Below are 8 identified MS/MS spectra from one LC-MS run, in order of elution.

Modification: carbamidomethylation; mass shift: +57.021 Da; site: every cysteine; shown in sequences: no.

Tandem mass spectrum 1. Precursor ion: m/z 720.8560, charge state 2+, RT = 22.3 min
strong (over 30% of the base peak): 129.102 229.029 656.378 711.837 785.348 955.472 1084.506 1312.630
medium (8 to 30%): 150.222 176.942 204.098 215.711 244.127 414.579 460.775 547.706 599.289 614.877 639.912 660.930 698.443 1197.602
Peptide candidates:
* KDLEGLSQRHEE [90%]
Cleavages seen: 5 of 11; Species: Homo sapiens
Annotated peaks: b_2 = 244.127, y_10²⁺ = 599.289, y_6 = 785.348, y_8 = 955.472, y_9 = 1084.506, y_10 = 1197.602, y_11 = 1312.630

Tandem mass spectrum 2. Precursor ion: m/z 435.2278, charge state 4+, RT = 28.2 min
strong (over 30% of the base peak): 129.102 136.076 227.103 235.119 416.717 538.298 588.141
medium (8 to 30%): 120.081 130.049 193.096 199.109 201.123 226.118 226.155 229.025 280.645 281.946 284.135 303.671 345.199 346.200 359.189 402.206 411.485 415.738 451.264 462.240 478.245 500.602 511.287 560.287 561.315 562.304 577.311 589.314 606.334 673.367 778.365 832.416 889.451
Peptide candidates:
* KPHVDITDPEKPHQP [90%]
Cleavages seen: 5 of 14; Species: Homo sapiens
Annotated peaks: y_2-H2O = 226.118, b_2 = 226.155, y_2-NH3 = 227.103, b_5-NH3²⁺ = 280.645, y_5²⁺ = 303.671, b_3-H2O = 345.199, y_6-H2O²⁺ = 359.189, y_7²⁺ = 416.717, y_4 = 478.245, b_5-NH3 = 560.287, b_5 = 577.311, y_5-NH3 = 589.314, y_5 = 606.334, b_6-NH3 = 673.367, y_7 = 832.416, b_8-NH3 = 889.451

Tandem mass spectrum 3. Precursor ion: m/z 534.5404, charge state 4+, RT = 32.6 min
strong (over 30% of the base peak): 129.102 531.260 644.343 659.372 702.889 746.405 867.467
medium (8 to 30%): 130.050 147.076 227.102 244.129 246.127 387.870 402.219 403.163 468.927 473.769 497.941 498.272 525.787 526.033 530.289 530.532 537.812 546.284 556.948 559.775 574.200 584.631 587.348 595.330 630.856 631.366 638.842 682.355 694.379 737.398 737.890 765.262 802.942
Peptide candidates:
* KCIELSSGSVKLMRERNK [99%]
Cleavages seen: 9 of 17; Species: Homo sapiens
Annotated peaks: y_1-H2O = 129.102, y_2-NH3 = 244.129, b_3 = 402.219, internal CIE = 403.163, y_12³⁺ = 468.927, y_7²⁺ = 473.769, y_13³⁺ = 497.941, y_13³⁺ isotope = 498.272, prec-NH3⁴⁺ = 530.289, b_4 = 531.260, y_8²⁺ = 537.812, y_9²⁺ = 587.348, y_10²⁺ = 630.856, b_5 = 644.343, y_11²⁺ = 659.372, y_12-NH3²⁺ = 694.379, y_12²⁺ = 702.889, y_13-H2O²⁺ = 737.398, y_13-NH3²⁺ = 737.890, y_13²⁺ = 746.405, y_14²⁺ = 802.942, y_15²⁺ = 867.467

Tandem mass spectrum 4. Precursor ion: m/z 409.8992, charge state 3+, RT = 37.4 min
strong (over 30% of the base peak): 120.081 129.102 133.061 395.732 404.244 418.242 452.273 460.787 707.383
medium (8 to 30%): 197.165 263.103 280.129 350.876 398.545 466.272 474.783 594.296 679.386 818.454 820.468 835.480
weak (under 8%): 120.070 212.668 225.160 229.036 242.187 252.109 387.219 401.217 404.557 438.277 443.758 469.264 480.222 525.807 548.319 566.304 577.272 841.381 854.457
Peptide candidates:
* KIKVDNHLFN [90%]
Cleavages seen: 4 of 9
Annotated peaks: imm F = 120.081, y_1 = 133.061, b_2-NH3 = 225.160, b_2 = 242.187, internal NH = 252.109, y_2-NH3 = 263.103, y_2 = 280.129, b_7²⁺ = 418.242, b_8-NH3²⁺ = 466.272, b_8²⁺ = 474.783, internal DNHL = 480.222, b_9²⁺ = 548.319, b_7-NH3 = 818.454, b_7 = 835.480, y_7-NH3 = 841.381

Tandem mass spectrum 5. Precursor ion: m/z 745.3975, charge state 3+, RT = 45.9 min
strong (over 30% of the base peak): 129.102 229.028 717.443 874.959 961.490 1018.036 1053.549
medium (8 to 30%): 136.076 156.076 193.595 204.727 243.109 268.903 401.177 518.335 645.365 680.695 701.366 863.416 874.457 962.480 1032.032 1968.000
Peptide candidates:
* KAISSPTVSRLTDTTKFTGSH [90%]
Cleavages seen: 7 of 20; Species: Homo sapiens
Annotated peaks: y_1 = 156.076, y_2 = 243.109, y_4 = 401.177, y_16²⁺ = 874.457, y_16²⁺ isotope = 874.959, y_18²⁺ = 961.490, y_19²⁺ = 1018.036, y_20²⁺ = 1053.549

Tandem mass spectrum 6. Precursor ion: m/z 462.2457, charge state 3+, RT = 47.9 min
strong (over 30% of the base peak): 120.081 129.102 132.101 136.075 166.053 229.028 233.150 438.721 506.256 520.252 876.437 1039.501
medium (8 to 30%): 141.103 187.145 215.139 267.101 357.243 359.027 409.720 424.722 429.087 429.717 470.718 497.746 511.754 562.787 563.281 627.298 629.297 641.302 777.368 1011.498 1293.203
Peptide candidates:
* KCRTSGSVYITL [90%]
Cleavages seen: 5 of 11; Species: Homo sapiens
Annotated peaks: y_1 = 132.101, imm Y = 136.075, y_2-H2O = 215.139, y_2 = 233.150, b_8-H2O²⁺ = 429.717, b_8²⁺ = 438.721, b_9²⁺ = 520.252, b_7 = 777.368, b_8 = 876.437, b_9 = 1039.501

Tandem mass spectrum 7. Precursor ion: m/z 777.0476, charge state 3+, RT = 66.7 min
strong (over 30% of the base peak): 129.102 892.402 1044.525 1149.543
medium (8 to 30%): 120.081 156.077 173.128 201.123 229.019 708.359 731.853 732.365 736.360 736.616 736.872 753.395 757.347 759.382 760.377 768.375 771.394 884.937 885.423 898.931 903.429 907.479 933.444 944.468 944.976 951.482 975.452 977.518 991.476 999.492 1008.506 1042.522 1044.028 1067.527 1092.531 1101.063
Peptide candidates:
* KAPPPSLTDCIGTVDSRAESID [90%]
Cleavages seen: 6 of 21; Species: Homo sapiens
Annotated peaks: b_15-NH3²⁺ = 768.375, y_8 = 892.402, b_9 = 907.479, y_9 = 991.476, b_10 = 1067.527, y_10 = 1092.531, y_11 = 1149.543

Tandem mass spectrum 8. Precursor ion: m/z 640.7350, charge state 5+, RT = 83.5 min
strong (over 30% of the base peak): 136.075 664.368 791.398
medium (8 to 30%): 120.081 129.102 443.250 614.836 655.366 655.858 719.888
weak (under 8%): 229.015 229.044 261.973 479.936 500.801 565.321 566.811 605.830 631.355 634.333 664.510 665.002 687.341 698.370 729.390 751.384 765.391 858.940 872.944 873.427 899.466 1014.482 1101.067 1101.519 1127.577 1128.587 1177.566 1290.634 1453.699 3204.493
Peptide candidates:
* KYYLDSLDRIGAADYQPTEQDILRTRV [90%]
Cleavages seen: 7 of 26; Species: Homo sapiens
Annotated peaks: imm Y = 136.075, y_11³⁺ = 443.250, y_8²⁺ = 500.801, y_9²⁺ = 565.321, b_10²⁺ = 634.333, y_11-H2O²⁺ = 655.366, y_11-NH3²⁺ = 655.858, y_11²⁺ = 664.368, b_12²⁺ = 698.370, y_12-NH3²⁺ = 719.888, b_14²⁺ = 791.398, y_14-NH3²⁺ = 858.940, b_15²⁺ = 872.944

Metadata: Sampled organism(s): Homo sapiens. Sample details: material: frontal cortex; clinical group: Alzheimer's disease. Digestion protease: Lys-N. Measured on Orbitrap Eclipse (HCD).